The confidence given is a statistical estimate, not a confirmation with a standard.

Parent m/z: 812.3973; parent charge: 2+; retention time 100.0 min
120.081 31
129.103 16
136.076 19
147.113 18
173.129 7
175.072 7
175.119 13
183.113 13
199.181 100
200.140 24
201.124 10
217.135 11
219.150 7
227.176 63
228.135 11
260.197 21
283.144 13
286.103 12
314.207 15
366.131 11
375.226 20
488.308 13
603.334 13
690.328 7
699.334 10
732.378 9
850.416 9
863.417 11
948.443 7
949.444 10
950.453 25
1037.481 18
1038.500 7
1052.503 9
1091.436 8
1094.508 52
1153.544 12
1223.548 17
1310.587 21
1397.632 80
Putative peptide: LLSSEGSSMEDIDLK 99%
Mods: none
Calculated mass: 1622.7709 Da
Error: +5.6 ppm
Cleavages seen: 13 of 14
Protein match: Chromodomain-helicase-DNA-binding protein 1-like (Chd1l, Q9CXF7)
Location: 519-533
Protein's organism: Mus musculus
Observed mass: 1622.780 Da
Order not shown by the fragments: none
Annotated peaks: 147.113 [y1 +K] | 260.197 [y2 +L] | 375.226 [y3 +D] | 488.308 [y4 +I] | 603.334 [y5 +D] | 732.378 [y6 +E] | 863.417 [y7 +M] | 950.453 [y8 +S] | 1037.481 [y9 +S] | 1094.508 [y10 +G] | 1223.548 [y11 +E] | 1310.587 [y12 +S] | 1397.632 [y13 +S] | 227.176 [b2 +LL] | 314.207 [b3 +S] | 129.103 [y1-H2O] | 199.181 [a2] | 173.129 [int. LS-CO] | 175.072 [int. SS] | 183.113 [int. LS-H2O] | 201.124 [int. LS]

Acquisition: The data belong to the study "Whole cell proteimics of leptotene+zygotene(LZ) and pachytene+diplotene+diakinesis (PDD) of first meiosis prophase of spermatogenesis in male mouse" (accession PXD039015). Sample origin: Mus musculus. Proteolysis was carried out with trypsin. These are HCD spectra acquired on Q Exactive Plus.